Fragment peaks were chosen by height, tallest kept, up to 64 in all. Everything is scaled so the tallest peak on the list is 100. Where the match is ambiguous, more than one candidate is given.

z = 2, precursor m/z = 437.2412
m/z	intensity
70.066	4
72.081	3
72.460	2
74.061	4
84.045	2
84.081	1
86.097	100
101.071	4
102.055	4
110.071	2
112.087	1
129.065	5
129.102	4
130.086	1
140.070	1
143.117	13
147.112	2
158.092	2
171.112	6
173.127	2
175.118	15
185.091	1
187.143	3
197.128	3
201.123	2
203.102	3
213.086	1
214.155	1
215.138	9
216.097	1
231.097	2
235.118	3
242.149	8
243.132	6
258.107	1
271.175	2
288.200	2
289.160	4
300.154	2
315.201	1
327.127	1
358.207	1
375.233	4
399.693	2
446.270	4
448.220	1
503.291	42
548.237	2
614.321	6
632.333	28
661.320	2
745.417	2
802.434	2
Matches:
- AGLEGASLR, very strong, 99%
Chemical formula: C36H64N12O13
Monoisotopic mass: 872.4716 Da
Mass error: -4.3 ppm
Protein match: Pentapeptide repeat protein (NITMOv2_3836, A0A0K2GGY8)
Species: Nitrospira moscoviensis
Observed mass: 872.468 Da
Order taken from the database: none
Fragment matches: imm E-H2O (84.045), imm L/I (86.097), a2 (101.071), imm E (102.055), imm R-NH3 (112.087), b2 (129.065), GL-CO internal (143.117), y1-NH3 (158.092), GL internal (171.112), SL-CO internal (173.127), y1 (175.118), SL internal (201.123), a3 (214.155), LE-CO internal (215.138), GAS internal (216.097), b3 (242.149), LE internal (243.132), EGA internal (258.107), y2-NH3 (271.175), y2 (288.200), GLE internal (300.154), y3-NH3 (358.207), y3 (375.233), y4 (446.270), y5 (503.291), y6-H2O (614.321), y6 (632.333), y7 (745.417), y8 (802.434)

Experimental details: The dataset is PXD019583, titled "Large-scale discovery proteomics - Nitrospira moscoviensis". Sample source (organism): Nitrospira moscoviensis. Experimental condition: run type: fraction series; strain: M-1; genome: NZ_CP011801.1; material: cells; medium: NOB mineral salts medium with nitrite; setting: membrane bioreactor, steady state; extract: soluble protein fraction, high pH reversed-phase fractionated; fraction: high pH fraction 2. Proteolytic enzyme: trypsin. Instrument | Q Exactive.